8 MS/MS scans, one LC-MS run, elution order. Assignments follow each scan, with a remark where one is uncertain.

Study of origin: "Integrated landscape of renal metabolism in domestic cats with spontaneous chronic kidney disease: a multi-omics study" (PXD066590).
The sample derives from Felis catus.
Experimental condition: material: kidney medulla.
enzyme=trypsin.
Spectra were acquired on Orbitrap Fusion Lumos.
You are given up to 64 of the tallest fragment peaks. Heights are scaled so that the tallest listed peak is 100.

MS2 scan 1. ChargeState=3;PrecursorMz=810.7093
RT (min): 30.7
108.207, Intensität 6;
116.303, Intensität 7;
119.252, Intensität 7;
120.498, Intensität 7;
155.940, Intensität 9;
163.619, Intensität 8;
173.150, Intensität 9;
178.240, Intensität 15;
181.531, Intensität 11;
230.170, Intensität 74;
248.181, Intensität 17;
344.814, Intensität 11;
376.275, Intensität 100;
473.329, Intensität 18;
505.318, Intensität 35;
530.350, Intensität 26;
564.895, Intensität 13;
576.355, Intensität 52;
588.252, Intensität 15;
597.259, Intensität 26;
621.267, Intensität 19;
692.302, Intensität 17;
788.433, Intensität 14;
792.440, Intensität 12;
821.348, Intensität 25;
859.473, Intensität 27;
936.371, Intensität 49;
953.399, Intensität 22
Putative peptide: none found
Observed mass: 2429.106 Da

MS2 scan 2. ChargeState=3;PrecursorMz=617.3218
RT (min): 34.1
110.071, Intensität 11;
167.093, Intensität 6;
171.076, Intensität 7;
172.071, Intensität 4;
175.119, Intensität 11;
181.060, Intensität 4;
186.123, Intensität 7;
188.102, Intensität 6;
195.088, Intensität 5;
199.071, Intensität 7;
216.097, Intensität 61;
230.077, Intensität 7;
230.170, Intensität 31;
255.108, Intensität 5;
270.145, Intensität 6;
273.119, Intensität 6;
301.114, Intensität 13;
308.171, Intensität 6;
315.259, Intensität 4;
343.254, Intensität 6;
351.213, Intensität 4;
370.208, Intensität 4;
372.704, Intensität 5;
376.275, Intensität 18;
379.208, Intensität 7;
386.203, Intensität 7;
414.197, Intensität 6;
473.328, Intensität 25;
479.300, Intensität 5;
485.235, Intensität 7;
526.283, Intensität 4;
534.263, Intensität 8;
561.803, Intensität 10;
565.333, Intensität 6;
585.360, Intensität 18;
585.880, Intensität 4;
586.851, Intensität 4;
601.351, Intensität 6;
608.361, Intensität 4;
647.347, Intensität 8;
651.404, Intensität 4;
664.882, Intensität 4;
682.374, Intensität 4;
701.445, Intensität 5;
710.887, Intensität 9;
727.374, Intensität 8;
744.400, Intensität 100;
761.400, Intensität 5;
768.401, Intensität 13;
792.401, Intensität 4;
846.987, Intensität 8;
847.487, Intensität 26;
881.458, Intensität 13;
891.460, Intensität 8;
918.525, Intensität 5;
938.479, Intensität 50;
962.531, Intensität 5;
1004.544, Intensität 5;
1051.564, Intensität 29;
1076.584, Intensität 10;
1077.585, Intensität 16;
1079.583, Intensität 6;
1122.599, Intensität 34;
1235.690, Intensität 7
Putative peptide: none found
Observed mass: 1848.944 Da

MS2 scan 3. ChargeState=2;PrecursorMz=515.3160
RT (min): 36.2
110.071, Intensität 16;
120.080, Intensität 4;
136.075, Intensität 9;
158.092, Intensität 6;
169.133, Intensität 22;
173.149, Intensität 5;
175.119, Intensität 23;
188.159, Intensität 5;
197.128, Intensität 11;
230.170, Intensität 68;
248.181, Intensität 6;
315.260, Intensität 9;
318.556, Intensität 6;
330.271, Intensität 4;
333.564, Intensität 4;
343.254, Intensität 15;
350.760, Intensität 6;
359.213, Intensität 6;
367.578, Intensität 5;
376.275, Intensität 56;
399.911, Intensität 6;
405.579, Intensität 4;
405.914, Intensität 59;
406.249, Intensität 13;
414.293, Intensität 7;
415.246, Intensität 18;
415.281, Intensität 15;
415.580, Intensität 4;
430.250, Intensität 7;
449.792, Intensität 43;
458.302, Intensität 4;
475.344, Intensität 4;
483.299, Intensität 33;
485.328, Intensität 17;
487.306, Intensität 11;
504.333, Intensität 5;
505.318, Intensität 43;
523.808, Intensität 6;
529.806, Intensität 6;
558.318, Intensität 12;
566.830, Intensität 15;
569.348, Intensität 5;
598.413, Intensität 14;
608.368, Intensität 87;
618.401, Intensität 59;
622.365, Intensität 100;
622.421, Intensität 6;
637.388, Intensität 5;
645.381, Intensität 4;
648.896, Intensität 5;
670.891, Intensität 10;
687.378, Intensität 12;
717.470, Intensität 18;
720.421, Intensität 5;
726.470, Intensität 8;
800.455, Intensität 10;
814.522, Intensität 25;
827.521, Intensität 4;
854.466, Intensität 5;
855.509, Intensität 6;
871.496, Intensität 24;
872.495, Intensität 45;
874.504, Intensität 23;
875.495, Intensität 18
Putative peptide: [+229.1629]-LAALQER
ID confidence: 70%
Also possible: something else (30%)
Observed mass: 1028.617 Da
Explained peaks: y1-NH3 158.09 | y1 175.12 | tag ion 230.17 | a1 315.26 | b1 343.25 | b2 414.29 | b3 485.33 | b4 598.41 | y6 687.38 | b5 726.47 | a6 827.52 | b6 855.51

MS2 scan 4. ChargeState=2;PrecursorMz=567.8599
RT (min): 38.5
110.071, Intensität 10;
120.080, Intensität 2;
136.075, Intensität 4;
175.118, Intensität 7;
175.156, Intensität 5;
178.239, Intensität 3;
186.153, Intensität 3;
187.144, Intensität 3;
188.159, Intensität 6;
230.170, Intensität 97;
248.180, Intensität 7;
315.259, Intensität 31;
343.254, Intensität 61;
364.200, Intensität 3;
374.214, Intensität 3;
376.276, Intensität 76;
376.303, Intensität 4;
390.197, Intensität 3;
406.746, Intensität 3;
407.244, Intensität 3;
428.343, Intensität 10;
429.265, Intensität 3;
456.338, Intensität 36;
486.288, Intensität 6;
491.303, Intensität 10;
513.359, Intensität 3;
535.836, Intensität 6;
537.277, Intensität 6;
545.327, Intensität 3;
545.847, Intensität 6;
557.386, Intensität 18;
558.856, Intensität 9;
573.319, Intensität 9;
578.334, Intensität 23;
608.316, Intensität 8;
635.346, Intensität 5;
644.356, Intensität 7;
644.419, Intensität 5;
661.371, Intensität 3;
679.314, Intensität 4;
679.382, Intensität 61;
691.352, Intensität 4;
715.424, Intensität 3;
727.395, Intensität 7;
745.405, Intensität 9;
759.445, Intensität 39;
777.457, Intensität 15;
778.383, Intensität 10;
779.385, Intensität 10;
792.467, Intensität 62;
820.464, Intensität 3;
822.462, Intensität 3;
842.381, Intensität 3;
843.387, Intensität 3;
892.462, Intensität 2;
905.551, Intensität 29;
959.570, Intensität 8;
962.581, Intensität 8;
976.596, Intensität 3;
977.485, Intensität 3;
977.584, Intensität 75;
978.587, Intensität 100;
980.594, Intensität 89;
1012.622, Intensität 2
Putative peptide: none found
Observed mass: 1133.705 Da

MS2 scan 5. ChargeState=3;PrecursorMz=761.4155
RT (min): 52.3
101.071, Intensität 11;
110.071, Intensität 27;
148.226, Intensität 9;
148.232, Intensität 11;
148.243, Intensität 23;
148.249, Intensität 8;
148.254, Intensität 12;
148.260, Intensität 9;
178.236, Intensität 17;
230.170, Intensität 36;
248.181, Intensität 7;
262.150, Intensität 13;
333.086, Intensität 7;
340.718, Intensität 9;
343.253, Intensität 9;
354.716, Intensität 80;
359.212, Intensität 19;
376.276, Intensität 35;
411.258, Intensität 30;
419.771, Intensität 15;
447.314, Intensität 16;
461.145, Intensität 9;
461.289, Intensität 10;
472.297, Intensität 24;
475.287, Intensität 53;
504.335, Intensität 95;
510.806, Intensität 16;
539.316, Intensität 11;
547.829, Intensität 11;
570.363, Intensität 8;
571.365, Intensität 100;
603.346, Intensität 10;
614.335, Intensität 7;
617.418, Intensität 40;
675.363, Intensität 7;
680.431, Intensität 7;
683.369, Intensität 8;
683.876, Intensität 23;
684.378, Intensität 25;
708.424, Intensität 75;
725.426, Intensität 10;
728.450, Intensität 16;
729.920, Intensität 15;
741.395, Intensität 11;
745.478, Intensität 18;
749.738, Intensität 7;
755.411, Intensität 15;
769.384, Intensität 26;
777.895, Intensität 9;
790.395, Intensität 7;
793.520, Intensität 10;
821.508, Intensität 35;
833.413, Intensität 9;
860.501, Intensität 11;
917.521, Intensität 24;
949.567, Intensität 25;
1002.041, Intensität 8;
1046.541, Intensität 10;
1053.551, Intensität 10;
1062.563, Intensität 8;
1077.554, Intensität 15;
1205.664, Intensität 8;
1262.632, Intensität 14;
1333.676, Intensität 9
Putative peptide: no confident match
Observed mass: 2281.225 Da

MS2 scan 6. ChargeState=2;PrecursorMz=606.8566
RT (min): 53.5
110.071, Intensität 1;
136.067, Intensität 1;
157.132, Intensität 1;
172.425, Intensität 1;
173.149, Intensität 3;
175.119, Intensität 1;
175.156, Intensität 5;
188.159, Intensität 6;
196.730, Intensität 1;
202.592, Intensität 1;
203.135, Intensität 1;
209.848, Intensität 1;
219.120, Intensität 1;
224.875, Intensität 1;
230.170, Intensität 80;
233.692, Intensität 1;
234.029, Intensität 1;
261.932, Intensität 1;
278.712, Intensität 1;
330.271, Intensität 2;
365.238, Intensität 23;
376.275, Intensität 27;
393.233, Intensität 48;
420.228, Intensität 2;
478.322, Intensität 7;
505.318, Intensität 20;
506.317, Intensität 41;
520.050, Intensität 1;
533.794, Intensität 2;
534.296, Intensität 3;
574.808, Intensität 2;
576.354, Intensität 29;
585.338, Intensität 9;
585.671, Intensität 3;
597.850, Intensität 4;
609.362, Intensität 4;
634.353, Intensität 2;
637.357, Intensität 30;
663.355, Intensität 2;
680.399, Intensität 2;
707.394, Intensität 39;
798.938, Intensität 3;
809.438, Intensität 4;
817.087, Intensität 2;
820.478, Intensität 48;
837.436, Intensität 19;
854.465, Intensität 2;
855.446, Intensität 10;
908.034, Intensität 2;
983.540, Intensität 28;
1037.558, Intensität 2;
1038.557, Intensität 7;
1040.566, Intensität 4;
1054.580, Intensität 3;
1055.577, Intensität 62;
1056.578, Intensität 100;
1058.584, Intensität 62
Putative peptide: no peptide assigned
Observed mass: 1211.699 Da

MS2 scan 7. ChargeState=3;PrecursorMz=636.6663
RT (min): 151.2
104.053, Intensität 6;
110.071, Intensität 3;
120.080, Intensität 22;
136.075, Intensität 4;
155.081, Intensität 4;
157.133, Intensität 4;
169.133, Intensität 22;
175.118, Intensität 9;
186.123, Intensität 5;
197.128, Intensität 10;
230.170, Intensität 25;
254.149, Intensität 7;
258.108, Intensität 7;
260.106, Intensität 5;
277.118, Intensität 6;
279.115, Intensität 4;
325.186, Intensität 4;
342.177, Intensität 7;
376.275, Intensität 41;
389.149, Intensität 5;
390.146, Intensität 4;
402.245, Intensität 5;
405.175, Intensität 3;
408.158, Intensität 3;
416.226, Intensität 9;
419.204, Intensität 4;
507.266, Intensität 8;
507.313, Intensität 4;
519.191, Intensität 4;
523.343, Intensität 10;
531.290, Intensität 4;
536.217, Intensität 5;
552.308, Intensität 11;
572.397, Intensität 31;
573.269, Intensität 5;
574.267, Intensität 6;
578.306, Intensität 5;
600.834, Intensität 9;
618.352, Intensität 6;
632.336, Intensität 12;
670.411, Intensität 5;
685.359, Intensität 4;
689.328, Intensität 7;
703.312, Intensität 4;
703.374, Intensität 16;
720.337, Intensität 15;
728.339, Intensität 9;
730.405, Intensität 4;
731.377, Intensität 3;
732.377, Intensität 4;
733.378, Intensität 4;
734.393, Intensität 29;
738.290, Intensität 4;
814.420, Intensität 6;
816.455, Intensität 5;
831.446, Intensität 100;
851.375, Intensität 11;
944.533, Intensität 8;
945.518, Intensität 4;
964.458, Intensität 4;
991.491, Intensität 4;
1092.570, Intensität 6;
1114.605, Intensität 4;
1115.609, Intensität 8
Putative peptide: unidentified
Observed mass: 1906.977 Da

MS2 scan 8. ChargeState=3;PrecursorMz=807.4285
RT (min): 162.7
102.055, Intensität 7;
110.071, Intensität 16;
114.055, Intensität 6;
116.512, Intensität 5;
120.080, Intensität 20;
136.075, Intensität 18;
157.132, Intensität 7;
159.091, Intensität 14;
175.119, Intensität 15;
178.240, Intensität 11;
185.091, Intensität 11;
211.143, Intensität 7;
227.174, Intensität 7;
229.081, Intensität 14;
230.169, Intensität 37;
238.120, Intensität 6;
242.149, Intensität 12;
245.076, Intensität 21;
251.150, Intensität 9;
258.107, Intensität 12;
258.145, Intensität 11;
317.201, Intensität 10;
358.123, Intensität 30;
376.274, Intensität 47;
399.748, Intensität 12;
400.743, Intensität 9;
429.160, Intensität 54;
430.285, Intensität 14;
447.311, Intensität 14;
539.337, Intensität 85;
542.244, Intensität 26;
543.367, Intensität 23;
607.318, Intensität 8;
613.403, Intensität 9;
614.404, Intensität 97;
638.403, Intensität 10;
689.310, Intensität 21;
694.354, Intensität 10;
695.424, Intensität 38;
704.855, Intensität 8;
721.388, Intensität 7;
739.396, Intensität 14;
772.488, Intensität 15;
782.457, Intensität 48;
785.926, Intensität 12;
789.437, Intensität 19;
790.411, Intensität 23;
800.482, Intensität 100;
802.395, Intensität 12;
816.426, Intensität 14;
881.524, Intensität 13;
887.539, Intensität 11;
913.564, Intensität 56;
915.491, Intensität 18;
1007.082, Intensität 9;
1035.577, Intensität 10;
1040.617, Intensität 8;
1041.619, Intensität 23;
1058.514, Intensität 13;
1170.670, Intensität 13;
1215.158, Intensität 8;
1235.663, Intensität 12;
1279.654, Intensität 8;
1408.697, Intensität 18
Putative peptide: unassigned
Observed mass: 2419.264 Da